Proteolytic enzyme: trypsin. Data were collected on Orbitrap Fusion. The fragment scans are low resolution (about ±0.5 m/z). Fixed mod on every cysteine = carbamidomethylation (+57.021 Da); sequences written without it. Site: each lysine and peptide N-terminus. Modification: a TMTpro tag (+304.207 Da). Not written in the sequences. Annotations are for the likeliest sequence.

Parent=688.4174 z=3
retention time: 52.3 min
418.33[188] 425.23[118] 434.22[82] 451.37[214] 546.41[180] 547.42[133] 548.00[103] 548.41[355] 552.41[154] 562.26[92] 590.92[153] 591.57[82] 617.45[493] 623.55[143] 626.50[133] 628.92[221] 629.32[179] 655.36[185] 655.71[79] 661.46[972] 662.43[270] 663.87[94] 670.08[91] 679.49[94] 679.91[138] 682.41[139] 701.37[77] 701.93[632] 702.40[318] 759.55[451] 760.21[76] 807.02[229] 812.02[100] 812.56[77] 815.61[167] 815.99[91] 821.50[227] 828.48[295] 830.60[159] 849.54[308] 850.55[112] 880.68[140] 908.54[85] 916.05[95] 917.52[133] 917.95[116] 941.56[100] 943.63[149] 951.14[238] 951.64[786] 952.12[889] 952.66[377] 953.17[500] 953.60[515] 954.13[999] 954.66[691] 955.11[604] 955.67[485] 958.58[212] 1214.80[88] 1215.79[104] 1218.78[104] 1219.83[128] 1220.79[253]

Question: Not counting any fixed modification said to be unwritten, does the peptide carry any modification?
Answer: No reportable modification.

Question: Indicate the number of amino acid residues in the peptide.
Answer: The peptide is 10 residues long.

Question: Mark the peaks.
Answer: 451.37 is y1 +K, 661.46 is y3 +PL, 590.92 is y5 2+ +SK, 626.50 is y6 2+ +A, 670.08 is y7 2+ +S, 815.61 is y9 2+ +QY, 434.22 is b1 +E, 562.26 is b2 +Q, 812.56 is b4 +YS, 701.93 is b7 2+ +ASK, 546.41 is y2-H2O, 682.41 is prec-H2O 3+, 662.43 is y3 iso1

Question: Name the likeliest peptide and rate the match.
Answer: EQYSASKPLK
Estimated probability: 0.99

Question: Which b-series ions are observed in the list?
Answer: b1, b2, b4 and b7.

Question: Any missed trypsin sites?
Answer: Missed cleavages: none.

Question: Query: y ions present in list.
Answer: y1, y3, y5, y6, y7 and y9.

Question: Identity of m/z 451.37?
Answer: The ion observed at m/z 451.37 is y1. It represents the last residue (K), charge 1+.